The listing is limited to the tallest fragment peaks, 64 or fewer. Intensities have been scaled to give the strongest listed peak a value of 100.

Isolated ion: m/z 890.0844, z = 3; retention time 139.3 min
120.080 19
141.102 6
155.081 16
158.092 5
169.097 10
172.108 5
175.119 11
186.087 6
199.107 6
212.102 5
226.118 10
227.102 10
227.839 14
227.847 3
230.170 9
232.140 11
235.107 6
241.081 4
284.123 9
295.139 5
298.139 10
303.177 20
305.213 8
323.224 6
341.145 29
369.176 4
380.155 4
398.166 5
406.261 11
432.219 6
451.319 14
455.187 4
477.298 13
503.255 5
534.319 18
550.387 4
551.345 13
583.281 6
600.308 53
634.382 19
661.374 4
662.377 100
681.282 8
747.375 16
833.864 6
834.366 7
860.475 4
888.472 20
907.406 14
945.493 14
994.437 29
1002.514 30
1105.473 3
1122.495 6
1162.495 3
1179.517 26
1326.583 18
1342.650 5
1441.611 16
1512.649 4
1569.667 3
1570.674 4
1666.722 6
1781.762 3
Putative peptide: (tmtpro)-TAGQPEGGPGADFGQSC(cam)FPAEAGR 99%
PTMs: a TMTpro tag on the N-terminus and carbamidomethylation on C17
Molecular formula: C107[13C]7H171N31[15N]2O39S
Calculated monoisotopic mass: 2667.2308 Da
Precursor error: +0.2 ppm
Intensity explained: 86%
Bonds covered: 22 of 23
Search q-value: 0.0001
From protein: Ubiquitin carboxyl-terminal hydrolase 10 (USP10, Q14694)
Protein positions: 238-261
Order not fixed by the main ion series: P5-E6
Fragment matches: y1 at 175.119 | y2 at 232.140 | y3 at 303.177 | y4 at 432.219 | y5 at 503.255 | y6 at 600.308 | y7 at 747.375 | y8 at 907.406 | y9 at 994.437 | y10 at 1122.495 | y11 at 1179.517 | y12 at 1326.583 | y13 at 1441.611 | y14 at 1512.649 | y15 at 1569.667 | y16 at 1666.722 | y16²⁺ at 833.864 | b1 at 406.261 | b2 at 477.298 | b3 at 534.319 | b4 at 662.377 | b6 at 888.472 | b7 at 945.493 | b8 at 1002.514 | b12 at 1342.650 | y1-NH3 at 158.092 | y6-NH3 at 583.281 | y10-NH3 at 1105.473 | y11-NH3 at 1162.495 | a4 at 634.382 | a6 at 860.475 | int PA-CO at 141.102 | int GP at 155.081 | int PA at 169.097 | int GQ at 186.087 | int PE-CO at 199.107 | int GGP at 212.102 | int QP at 226.118 | int PE at 227.102 | int PEG at 284.123 | int PAE at 298.139 | int PEGG at 341.145 | int PAEA at 369.176 | imm(F) at 120.080 | whole tag at 305.213 | y16²⁺ isotope at 834.366 | y15 isotope at 1570.674

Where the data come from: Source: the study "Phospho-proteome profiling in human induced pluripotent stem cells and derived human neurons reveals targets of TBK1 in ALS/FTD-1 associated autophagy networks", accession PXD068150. The material is from Homo sapiens. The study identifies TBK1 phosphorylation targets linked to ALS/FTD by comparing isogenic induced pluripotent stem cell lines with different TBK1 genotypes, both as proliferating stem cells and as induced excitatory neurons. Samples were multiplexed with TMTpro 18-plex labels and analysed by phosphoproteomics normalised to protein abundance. Recorded for this sample: method: TMTpro 18-plex, Orbitrap HCD MS2. The digest was prepared with trypsin. The fragments were produced by HCD.